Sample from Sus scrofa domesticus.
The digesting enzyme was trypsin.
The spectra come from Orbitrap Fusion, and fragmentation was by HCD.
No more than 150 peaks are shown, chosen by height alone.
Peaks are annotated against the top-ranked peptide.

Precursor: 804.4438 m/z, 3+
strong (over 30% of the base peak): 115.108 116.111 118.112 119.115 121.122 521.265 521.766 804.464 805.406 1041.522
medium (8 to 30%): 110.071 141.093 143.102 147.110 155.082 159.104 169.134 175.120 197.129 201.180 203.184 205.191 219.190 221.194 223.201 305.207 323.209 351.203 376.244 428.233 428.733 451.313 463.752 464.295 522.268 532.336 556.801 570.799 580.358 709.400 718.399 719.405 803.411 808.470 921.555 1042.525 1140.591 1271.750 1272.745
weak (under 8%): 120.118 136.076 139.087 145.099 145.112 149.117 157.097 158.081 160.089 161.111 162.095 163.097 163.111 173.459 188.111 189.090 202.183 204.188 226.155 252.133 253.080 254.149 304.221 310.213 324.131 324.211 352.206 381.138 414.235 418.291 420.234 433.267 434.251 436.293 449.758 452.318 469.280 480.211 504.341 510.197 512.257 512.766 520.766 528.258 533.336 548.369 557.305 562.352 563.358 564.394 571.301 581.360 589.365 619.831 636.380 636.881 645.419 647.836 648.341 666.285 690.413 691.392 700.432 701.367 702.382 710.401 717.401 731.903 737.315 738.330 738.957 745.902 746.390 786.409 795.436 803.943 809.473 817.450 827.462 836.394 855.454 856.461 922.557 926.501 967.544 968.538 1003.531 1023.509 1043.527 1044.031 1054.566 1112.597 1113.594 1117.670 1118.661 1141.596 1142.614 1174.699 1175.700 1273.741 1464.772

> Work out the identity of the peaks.
451.31 y1+
580.36 y2+
709.40 y3+
808.47 y4+
921.56 y5+
1117.67 y7+
1174.70 y8+
1271.75 y9+
636.38 y9++
376.24 b1+
433.27 b2+
532.34 b3+
589.37 b4+
718.40 b5+
855.45 b6+
428.23 b6++
926.50 b7+
463.75 b7++
1041.52 b8+
521.27 b8++
1140.59 b9+
570.80 b9++
647.84 b11++
745.90 b13++
562.35 y2-H2O+
691.39 y3-H2O+
1023.51 b8-H2O+
512.26 b8-H2O++
504.34 a3+
827.46 a6+
1112.60 a9+
155.08 internal PG
157.10 internal GV
169.13 internal VP-CO
197.13 internal VP
252.13 internal PGP
254.15 internal VPG
310.21 internal PVI
324.13 internal GEH
351.20 internal VPGP
110.07 H immonium
115.11 reporter
116.11 reporter
118.11 reporter
119.12 reporter
120.12 reporter
121.12 reporter
352.21 internal VPGP isotope
428.73 b6++ isotope
452.32 y1+ isotope
521.77 b8++ isotope
522.27 b8++ 2nd isotope
533.34 b3+ isotope
571.30 b9++ isotope
581.36 y2+ isotope
636.88 y9++ isotope
648.34 b11++ isotope
710.40 y3+ isotope
719.41 b5+ isotope
809.47 y4+ isotope
856.46 b6+ isotope
922.56 y5+ isotope
1042.53 b8+ isotope
1043.53 b8+ 2nd isotope
1113.59 a9+ isotope
1141.60 b9+ isotope
1175.70 y8+ isotope
1272.75 y9+ isotope
1273.74 y9+ 2nd isotope

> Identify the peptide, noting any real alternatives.
(+304.21)-AGVGEHADVPGPVIVEEK(+304.21) - almost certain

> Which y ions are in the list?
y1, y2, y3, y4, y5, y7, y8 and y9.

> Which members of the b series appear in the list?
b1, b2, b3, b4, b5, b6, b7, b8, b9, b11 and b13.

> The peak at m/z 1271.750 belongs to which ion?
The peak at m/z 1271.750 comes from y9+, that is, the last 9 residues (PGPVIVEEK), charge 1+.

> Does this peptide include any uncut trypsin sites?
No missed sites.